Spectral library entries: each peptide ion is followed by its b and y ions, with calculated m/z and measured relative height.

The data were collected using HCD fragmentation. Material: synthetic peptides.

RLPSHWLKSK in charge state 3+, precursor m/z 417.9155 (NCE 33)
454.277 [999] = b4
591.336 [973] = b5
234.145 [487] = y2
389.211 [338] = b6^2
661.403 [325] = y5
475.324 [311] = y4
270.192 [287] = b2
362.240 [247] = y3
296.172 [244] = b5^2
147.113 [234] = y1
890.500 [137] = b7
445.753 [109] = b7^2
777.415 [108] = b6
553.317 [82] = b9^2
509.801 [57] = b8^2
399.735 [51] = y6^2
367.245 [34] = b3
491.777 [29] = y8^2
798.462 [15] = y6
331.205 [14] = y5^2

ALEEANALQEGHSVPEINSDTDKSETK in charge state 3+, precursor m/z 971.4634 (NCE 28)
732.347 [999] = y13^2
185.128 [564] = b2
1463.686 [517] = y13
1200.070 [397] = y22^2
1235.588 [364] = y23^2
1107.530 [344] = y20^2
1364.631 [298] = y25^2
1300.109 [260] = y24^2
314.171 [244] = b3
1449.697 [237] = b14
1143.048 [221] = y21^2
443.214 [206] = b4
1124.507 [199] = y10
699.331 [173] = b7
1050.988 [172] = y19^2
986.958 [166] = y18^2
248.160 [165] = y2
592.330 [146] = y5
922.437 [140] = y17^2
514.251 [139] = b5
1010.464 [131] = y9
923.432 [116] = y8
808.405 [111] = y7
619.299 [109] = y11^2
464.235 [103] = y4
1237.591 [90] = y11
562.757 [74] = y10^2
628.294 [71] = b6
812.415 [61] = b8
675.818 [54] = b13^2
825.397 [53] = y15^2
1350.628 [52] = b13
893.926 [51] = y16^2
940.473 [46] = b9
1366.633 [45] = y12
838.400 [41] = b16^2
147.113 [40] = y1
781.881 [40] = y14^2
707.357 [37] = y6
1333.115 [33] = b25^2
1649.786 [33] = y15
1263.596 [30] = b12
725.352 [29] = b14^2
1126.537 [27] = b11
1562.754 [24] = y14
1069.516 [23] = b10
505.735 [18] = y9^2
404.706 [17] = y7^2
894.942 [17] = b17^2
377.203 [17] = y3

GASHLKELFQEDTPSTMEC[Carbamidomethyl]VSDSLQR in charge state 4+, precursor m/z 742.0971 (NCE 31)
705.353 [999] = y6
804.421 [325] = y7
503.294 [311] = y4
728.857 [257] = b13^2
618.321 [238] = y5
964.452 [235] = y8
871.423 [154] = b16^2
175.119 [147] = y1
1456.707 [90] = b13
1093.494 [88] = y9
820.899 [84] = b15^2
1001.465 [80] = b18^2
303.178 [73] = y2
936.943 [57] = b17^2
416.262 [57] = y3
678.333 [54] = b12^2
129.066 [44] = b2
777.383 [42] = b14^2
482.729 [36] = y8^2
1224.535 [26] = y10
1081.480 [25] = b19^2
946.441 [23] = y24^3
620.820 [19] = b11^2
402.714 [16] = y7^2
556.298 [14] = b10^2
466.241 [13] = b5
353.180 [13] = y6^2

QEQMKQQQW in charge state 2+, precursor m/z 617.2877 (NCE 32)
205.097 [999] = y1
258.108 [627] = b2
717.368 [535] = y5
386.167 [445] = b3
848.408 [414] = y6
333.156 [328] = y2
901.420 [312] = b7
976.467 [303] = y7
773.361 [303] = b6
517.208 [214] = b4
645.302 [188] = b5
515.243 [129] = b8^2
387.184 [121] = b6^2
1029.478 [105] = b8
461.214 [96] = y3
589.273 [93] = y4
1105.510 [68] = y8

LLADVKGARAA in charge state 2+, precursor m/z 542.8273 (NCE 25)
429.743 [999] = y9^2
858.479 [575] = y9
445.252 [531] = y5
573.347 [527] = y6
486.285 [497] = y10^2
227.175 [395] = b2
672.415 [339] = y7
413.239 [303] = b4
787.442 [272] = y8
512.308 [222] = b5
394.225 [198] = y8^2
462.785 [179] = b9^2
298.213 [125] = b3
336.711 [119] = y7^2
161.092 [79] = y2
498.303 [70] = b10^2
388.230 [50] = y4
640.403 [39] = b6
287.177 [33] = y6^2

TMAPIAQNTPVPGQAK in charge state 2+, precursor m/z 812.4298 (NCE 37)
500.283 [999] = y5
696.404 [205] = y7
233.095 [203] = b2
1110.590 [102] = y11
911.495 [70] = y9
304.133 [61] = b3
797.452 [60] = y8
403.230 [59] = y4
218.150 [53] = y2
1320.727 [35] = y13
147.113 [35] = y1
401.185 [31] = b4
1039.553 [29] = y10
585.307 [24] = b6
346.208 [21] = y3
599.351 [13] = y6
1223.674 [12] = y12
660.867 [9] = y13^2
514.269 [9] = b5